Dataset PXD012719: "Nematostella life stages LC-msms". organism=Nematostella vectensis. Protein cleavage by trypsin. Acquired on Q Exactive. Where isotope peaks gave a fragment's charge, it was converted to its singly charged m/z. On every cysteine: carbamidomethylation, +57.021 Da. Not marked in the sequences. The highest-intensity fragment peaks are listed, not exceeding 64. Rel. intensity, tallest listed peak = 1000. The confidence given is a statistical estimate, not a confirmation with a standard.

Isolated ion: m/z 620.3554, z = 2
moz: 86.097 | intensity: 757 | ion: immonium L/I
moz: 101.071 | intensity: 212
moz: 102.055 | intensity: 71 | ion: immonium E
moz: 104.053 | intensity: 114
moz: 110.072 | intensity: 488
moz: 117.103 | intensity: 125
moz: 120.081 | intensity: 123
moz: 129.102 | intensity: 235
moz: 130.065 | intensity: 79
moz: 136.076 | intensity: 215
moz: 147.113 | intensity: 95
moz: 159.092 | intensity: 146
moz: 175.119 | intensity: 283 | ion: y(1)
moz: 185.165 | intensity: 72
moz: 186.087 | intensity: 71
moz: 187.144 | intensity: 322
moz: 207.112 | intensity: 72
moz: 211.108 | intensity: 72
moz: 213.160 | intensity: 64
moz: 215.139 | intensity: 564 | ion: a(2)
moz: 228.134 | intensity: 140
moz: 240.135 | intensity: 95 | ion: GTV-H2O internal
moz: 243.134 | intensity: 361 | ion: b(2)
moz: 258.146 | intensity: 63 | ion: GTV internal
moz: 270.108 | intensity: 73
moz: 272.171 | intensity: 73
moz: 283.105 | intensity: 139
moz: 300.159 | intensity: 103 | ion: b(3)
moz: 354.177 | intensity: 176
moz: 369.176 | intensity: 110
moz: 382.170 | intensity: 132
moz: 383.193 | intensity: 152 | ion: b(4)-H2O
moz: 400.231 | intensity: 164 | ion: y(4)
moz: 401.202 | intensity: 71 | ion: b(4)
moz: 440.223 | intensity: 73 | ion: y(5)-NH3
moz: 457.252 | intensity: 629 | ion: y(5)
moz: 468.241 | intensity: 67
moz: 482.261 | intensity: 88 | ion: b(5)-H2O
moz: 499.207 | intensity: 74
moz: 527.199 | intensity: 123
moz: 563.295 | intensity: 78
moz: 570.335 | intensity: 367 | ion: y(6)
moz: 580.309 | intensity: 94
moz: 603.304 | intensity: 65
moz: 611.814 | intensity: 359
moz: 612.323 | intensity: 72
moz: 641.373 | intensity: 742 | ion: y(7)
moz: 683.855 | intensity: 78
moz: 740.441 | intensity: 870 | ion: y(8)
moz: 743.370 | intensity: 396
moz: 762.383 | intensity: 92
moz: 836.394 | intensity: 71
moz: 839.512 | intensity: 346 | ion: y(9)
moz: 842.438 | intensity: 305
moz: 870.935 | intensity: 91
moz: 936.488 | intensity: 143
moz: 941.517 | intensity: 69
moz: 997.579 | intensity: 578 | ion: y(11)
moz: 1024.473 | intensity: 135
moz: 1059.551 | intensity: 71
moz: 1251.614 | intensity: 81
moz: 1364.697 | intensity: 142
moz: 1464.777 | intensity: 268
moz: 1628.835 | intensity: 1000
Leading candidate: LEGTVVAIGPGAR (firm, 99%)
Mods: none; Chemical formula: C54H94N16O17; Calculated mass: 1238.6983 Da; Mass error: -1.6 ppm; Share of listed intensity explained: 47%; Bonds covered: 9 of 12; Specificity: one end was not made by the enzyme; Stretches of unproven order: L1-E2, P10-A12